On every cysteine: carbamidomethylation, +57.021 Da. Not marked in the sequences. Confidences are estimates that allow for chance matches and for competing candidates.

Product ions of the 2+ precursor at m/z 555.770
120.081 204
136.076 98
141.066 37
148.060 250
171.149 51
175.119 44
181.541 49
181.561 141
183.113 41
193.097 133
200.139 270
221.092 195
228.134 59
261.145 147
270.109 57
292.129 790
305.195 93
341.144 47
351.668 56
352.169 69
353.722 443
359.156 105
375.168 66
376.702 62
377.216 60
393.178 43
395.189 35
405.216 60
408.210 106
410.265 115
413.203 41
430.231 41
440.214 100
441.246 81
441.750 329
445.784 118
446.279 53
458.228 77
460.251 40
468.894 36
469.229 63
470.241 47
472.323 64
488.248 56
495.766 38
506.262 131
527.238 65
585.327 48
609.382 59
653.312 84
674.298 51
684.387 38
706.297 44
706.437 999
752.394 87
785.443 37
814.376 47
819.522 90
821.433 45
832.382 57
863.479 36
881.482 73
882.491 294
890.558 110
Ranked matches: {"GTEAVGSTFLE": "99%"}
Elemental formula: C48H75N11O19
Share of listed intensity explained: 19%
Bond coverage: 5 of 10
Source protein: Alpha-1-antiproteinase (SERPINA1, P34955)
Peptide ends: one end was not made by the enzyme
Matched peaks:
120.081 204 (imm(F))
136.076 98 (?)
141.066 37 (b2-H2O)
148.060 250 (y1)
171.149 51 (?)
175.119 44 (?)
181.541 49 (?)
181.561 141 (?)
183.113 41 (?)
193.097 133 (?)
200.139 270 (?)
221.092 195 (?)
228.134 59 (?)
261.145 147 (y2)
270.109 57 (b3-H2O)
292.129 790 (?)
305.195 93 (?)
341.144 47 (b4-H2O)
351.668 56 (?)
352.169 69 (?)
353.722 443 (?)
359.156 105 (b4)
375.168 66 (?)
376.702 62 (?)
377.216 60 (?)
393.178 43 (?)
395.189 35 (?)
405.216 60 (?)
408.210 106 (y3)
410.265 115 (?)
413.203 41 (?)
430.231 41 (a5)
440.214 100 (b5-H2O)
441.246 81 (?)
441.750 329 (?)
445.784 118 (?)
446.279 53 (?)
458.228 77 (b5)
460.251 40 (?)
468.894 36 (?)
469.229 63 (?)
470.241 47 (?)
472.323 64 (?)
488.248 56 (?)
495.766 38 (?)
506.262 131 (?)
527.238 65 (?)
585.327 48 (?)
609.382 59 (?)
653.312 84 (y6)
674.298 51 (?)
684.387 38 (?)
706.297 44 (?)
706.437 999 (?)
752.394 87 (y7)
785.443 37 (?)
814.376 47 (?)
819.522 90 (?)
821.433 45 (?)
832.382 57 (b9-H2O)
863.479 36 (?)
881.482 73 (?)
882.491 294 (?)
890.558 110 (?)

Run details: Taxonomy: Mus musculus. The sample: strain: immortalized bone-marrow-derived macrophages (iBMDM); material: cells; genotype: wild type; treatment: Pam3CSK4 priming then transfected Kdo2-lipid A (double stimulation); time: 6 h priming then 24 h transfection. Proteins were cut into peptides with trypsin. Acquisition details: instrument LTQ Orbitrap Elite, fragmentation HCD.